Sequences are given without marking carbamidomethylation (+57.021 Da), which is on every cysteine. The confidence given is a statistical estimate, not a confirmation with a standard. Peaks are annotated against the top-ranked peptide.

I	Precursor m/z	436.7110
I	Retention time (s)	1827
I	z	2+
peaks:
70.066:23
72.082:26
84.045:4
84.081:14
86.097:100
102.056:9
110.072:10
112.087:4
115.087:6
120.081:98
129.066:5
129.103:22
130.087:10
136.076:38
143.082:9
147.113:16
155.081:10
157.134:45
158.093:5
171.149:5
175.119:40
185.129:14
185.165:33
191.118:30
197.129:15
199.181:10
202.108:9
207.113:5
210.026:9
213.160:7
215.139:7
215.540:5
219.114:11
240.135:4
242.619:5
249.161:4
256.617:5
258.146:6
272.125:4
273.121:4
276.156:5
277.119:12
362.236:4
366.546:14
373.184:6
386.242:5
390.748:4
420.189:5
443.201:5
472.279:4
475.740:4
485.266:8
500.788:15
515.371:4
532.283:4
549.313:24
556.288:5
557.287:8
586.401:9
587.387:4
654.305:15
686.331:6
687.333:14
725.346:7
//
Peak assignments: 147.113 y1 +K, 276.156 y2 +E, 654.305 y6, 725.346 y7 +A, 219.114 b2 +FA, 129.103 y1-H2O, 130.087 y1-NH3, 258.146 y2-H2O, 191.118 a2, 84.045 immonium E-H2O, 84.081 immonium K-NH3, 102.056 immonium E, 120.081 immonium F
Match: FAGSSFEK - secure
Formula: C40H57N9O13
Calculated mass: 871.4076 Da
Mass error: -0.2 ppm
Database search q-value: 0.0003
From protein: Eukaryotic translation initiation factor 3 subunit H (EIF3, D7FNG1)
Taxon: Ectocarpus siliculosus
Residues whose order the peaks leave open: G3-F6

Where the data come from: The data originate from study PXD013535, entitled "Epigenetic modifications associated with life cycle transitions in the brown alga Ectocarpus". The sample under study is from Ectocarpus siliculosus. Sample details: strain: Ec32; material: histones from isolated nuclei; extract: acid-extracted histones, SDS-PAGE gel band, protease digest. Digestion of the proteins employed trypsin. Acquisition details: instrument Q Exactive HF-X, fragmentation HCD.